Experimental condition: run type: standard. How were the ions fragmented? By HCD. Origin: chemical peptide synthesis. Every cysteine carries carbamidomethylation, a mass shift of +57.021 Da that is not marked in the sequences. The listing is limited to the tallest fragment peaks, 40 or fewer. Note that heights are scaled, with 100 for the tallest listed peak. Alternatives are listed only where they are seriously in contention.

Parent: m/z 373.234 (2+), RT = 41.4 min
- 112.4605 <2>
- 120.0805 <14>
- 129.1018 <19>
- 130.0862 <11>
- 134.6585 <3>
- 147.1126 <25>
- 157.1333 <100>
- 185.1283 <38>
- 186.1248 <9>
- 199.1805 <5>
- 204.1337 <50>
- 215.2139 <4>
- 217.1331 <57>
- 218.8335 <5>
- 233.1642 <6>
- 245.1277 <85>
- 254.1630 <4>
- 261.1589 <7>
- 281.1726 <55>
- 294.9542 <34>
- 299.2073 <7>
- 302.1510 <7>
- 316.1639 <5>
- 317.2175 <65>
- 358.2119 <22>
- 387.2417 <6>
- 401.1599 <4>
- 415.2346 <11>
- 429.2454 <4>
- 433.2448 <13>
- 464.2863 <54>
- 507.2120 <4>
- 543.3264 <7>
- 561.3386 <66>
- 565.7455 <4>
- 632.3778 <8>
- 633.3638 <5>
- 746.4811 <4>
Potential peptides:
1. LAPFLGK (prob. 99%)
Modifications: none; Chemical formula: C37H60N8O8; Theoretical neutral mass: 744.4534 Da; Share of listed intensity explained: 87%; Order not shown by the fragments: none
Interpreted peaks: 147.1126 = y1, 204.1337 = y2, 317.2175 = y3, 464.2863 = y4, 561.3386 = y5, 281.1726 = y5^2+, 632.3778 = y6, 185.1283 = b2, 429.2454 = b4, 129.1018 = y1-18, 130.0862 = y1-17, 186.1248 = y2-18, 299.2073 = y3-18, 157.1333 = a2, 217.1331 = PF-28 internal, 233.1642 = FL-28 internal, 245.1277 = PF internal, 261.1589 = FL internal, 316.1639 = APF internal, 358.2119 = PFL internal, 415.2346 = PFLG internal, 120.0805 = immonium F